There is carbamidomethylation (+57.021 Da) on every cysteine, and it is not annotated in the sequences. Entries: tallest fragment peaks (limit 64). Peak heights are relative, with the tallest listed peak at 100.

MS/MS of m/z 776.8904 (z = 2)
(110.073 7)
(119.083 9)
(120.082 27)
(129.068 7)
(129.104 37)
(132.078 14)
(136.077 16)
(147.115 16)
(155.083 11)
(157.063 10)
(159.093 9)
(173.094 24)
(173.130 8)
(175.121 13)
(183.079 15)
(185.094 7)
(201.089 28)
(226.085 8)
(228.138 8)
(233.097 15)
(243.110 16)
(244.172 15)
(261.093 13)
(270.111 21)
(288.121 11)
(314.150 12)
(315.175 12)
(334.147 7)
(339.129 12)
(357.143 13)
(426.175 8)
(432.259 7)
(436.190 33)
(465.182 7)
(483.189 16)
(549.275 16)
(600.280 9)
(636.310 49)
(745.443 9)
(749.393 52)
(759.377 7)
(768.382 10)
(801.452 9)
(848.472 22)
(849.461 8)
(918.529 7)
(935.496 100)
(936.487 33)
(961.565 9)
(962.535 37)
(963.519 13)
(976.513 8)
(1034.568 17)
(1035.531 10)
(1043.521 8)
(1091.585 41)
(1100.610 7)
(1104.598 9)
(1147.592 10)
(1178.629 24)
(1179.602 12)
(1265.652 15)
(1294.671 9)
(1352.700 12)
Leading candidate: EASSSGVSVLSLCEK (99%)
Mods: only the fixed ones; Monoisotopic mass: 1551.7450 Da; Mass error: +13.6 ppm; Matched intensity: 52%; Backbone bonds with an ion: 12 of 14; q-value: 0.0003; From protein: Proliferation-associated protein 2G4 (PA2G4, Q9UQ80); Species: Homo sapiens; Observed mass: 1551.766 Da; Specificity: one end was not made by the enzyme; Residues whose order the peaks leave open: E1-A2, C13-E14
Annotation: y8 (935.50), y6 (749.39), y5 (636.31), y10 (1091.59), y1-H2O (129.10), y3 (436.19), b2 (201.09), a2 (173.09), y11 (1178.63), y7 (848.47), b3-H2O (270.11), y9 (1034.57), y1 (147.12), y4 (549.28), y12 (1265.65), b2-H2O (183.08), b4-H2O (357.14), y13 (1352.70), b3 (288.12), precursor-NH3²⁺ (768.38)

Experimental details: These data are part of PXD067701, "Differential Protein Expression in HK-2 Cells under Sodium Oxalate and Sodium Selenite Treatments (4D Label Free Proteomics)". The sample derives from Homo sapiens. Sample conditions: strain: HK-2; material: cells. The peptides result from digestion with trypsin. The measurements used Q Exactive as the mass spectrometer and HCD for fragmentation.